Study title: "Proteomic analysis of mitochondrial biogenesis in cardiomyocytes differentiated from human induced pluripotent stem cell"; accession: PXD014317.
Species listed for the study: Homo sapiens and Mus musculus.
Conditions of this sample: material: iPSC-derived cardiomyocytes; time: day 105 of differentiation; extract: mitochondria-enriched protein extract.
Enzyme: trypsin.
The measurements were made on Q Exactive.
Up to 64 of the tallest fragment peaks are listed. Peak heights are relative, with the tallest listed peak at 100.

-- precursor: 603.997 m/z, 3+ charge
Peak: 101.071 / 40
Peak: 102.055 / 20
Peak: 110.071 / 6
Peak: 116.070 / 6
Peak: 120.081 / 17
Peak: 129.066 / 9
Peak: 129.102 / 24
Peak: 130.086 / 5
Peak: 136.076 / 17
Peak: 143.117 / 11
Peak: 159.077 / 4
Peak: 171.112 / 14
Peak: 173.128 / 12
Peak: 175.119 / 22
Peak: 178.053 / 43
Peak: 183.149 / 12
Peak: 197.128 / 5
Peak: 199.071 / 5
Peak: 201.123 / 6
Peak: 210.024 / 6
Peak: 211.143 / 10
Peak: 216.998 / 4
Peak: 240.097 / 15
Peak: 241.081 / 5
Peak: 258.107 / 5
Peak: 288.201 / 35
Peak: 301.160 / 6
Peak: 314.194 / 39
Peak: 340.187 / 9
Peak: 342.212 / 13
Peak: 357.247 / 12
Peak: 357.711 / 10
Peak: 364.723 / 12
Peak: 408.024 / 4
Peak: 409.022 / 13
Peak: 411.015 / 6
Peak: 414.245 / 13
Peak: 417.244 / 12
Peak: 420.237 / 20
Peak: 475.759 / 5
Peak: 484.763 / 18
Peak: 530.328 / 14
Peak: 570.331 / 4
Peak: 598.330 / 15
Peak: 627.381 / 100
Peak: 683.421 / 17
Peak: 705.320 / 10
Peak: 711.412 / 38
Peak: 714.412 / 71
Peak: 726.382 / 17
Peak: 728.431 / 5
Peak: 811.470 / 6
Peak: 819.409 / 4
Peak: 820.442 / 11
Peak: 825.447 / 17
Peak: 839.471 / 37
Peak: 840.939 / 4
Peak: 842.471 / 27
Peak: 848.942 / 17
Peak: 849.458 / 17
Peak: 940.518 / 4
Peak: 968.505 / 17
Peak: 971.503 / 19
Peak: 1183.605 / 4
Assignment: LGSRPSLQEQSPLELR
Posterior probability: 65%
Other possibilities: LGSRPSIQEQSPLELR (30%)
These differ only by I and L, which have the same mass.
Observed mass: 1808.969 Da
Annotation for the first candidate:
immonium Q: 101.071
immonium E: 102.055
a2: 143.117
b2: 171.112
int SL-CO: 173.128
y1: 175.119
int PL-CO: 183.149
int SL: 201.123
int PL: 211.143
int QE-H2O: 240.097
int QE: 258.107
y2: 288.201
int GSR: 301.160
y5^2+: 314.194
int PLE: 340.187
y6^2+: 357.711
b4: 414.245
y3: 417.244
b8^2+: 420.237
b9-H2O^2+: 475.759
b9^2+: 484.763
y4: 530.328
a6: 570.331
b6: 598.330
y5: 627.381
a7: 683.421
b7: 711.412
y6: 714.412
a8: 811.470
y14^2+: 820.442
y7-NH3: 825.447
b8: 839.471
y7: 842.471
y15^2+: 848.942
a9: 940.518
b9: 968.505
y8: 971.503
b11: 1183.605